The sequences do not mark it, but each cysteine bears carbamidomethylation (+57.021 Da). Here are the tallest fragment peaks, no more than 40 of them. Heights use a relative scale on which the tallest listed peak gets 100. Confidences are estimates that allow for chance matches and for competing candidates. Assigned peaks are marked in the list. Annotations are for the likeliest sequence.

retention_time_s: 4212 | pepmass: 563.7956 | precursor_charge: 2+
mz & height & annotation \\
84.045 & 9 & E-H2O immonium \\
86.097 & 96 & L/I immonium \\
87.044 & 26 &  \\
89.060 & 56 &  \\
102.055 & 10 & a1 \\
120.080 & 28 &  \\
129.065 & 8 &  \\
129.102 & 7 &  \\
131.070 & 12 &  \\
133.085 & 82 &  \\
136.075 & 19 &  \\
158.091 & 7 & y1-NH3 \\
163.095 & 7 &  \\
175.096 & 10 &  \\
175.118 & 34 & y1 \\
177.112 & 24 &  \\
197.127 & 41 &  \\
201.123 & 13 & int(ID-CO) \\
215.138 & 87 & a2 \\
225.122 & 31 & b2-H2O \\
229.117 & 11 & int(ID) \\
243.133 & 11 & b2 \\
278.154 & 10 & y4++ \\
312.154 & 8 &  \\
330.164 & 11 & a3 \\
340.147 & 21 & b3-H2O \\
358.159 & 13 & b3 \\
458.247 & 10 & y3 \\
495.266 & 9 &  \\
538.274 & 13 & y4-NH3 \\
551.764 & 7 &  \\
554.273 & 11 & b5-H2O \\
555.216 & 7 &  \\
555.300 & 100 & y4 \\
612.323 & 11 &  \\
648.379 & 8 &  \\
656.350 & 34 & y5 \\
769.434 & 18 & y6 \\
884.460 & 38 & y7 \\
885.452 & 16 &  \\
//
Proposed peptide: EIDLTPPWR
Conf.: confident
Also possible: none
Modified residues: none
Intensity explained: 60%
Bond coverage: 6 of 8
From protein: Lysine--tRNA ligase (lysU, A0A0K2GCL3)
Taxon: Nitrospira moscoviensis
Order taken from the database: E1-I2, P7-W8

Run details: Organism: Nitrospira moscoviensis. The sample: run type: fraction series; strain: M-1; genome: NZ_CP011801.1; material: cells; medium: NOB mineral salts medium with nitrite; setting: membrane bioreactor, steady state; extract: soluble protein fraction, high pH reversed-phase fractionated; fraction: high pH fraction 5. The enzyme used for digestion was trypsin. Measurements were performed with Q Exactive as the instrument.